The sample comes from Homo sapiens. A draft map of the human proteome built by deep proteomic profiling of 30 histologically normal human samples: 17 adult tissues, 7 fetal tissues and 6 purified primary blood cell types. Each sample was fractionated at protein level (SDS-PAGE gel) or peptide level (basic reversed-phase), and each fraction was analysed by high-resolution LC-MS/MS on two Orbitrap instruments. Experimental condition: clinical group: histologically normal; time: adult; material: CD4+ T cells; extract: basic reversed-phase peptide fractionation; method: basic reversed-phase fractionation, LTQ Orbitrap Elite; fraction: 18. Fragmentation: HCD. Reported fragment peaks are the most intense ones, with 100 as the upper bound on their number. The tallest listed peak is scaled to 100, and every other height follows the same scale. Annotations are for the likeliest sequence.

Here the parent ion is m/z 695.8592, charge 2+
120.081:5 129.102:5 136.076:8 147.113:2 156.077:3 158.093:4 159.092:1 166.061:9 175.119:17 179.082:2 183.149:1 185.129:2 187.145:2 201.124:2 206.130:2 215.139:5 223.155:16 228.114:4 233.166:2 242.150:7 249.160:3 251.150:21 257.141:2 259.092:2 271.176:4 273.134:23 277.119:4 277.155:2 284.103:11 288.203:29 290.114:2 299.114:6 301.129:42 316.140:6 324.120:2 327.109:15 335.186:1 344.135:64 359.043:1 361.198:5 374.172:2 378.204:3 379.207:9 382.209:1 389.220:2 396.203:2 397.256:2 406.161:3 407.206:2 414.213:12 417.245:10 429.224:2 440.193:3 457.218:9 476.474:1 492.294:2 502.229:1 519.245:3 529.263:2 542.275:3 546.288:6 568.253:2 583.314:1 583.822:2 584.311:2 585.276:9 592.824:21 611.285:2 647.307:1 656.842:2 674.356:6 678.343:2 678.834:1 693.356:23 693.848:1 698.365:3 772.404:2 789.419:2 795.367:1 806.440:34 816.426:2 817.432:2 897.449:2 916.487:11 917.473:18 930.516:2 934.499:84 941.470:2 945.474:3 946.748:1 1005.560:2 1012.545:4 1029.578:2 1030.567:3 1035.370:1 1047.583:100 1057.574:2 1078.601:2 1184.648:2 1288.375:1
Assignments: Imm-F at 120.081, Imm-Y at 136.076, y1-NH3 at 158.093, y1 at 175.119, a1 at 179.082, internal HL-CO at 223.155, internal LQ at 242.150, internal HL at 251.150, internal EE at 259.092, y2-NH3 at 271.176, internal FE at 277.119, y2 at 288.203, a2 at 316.140, b2 at 344.135, internal HLQ at 379.207, internal QLF at 389.220, internal FEE at 406.161, b6-H2O++ at 414.213, y3 at 417.245, a3 at 429.224, b3 at 457.218, internal HLQL at 492.294, internal LFEE at 519.245, y4-NH3 at 529.263, y4 at 546.288, b4-NH3 at 568.253, y9-H2O++ at 583.822, y9-NH3++ at 584.311, b4 at 585.276, y9++ at 592.824, y5 at 693.356, b5 at 698.365, y6-NH3 at 789.419, y6 at 806.440, y7-H2O at 916.487, y7-NH3 at 917.473, y7 at 934.499, y8-H2O at 1029.578, y8 at 1047.583, y9 at 1184.648
Top hit: (carb)-YHLQLFEELR (99%)
Precursor error: -0.2 ppm
Share of listed intensity explained: 71%
Bonds covered: 9 of 9
Source protein: Pyruvate kinase PKM (PKM, P14618)
Position in protein: 390-399
Taxon: Homo sapiens
Measured neutral mass: 1389.704 Da
Order not fixed by the main ion series: none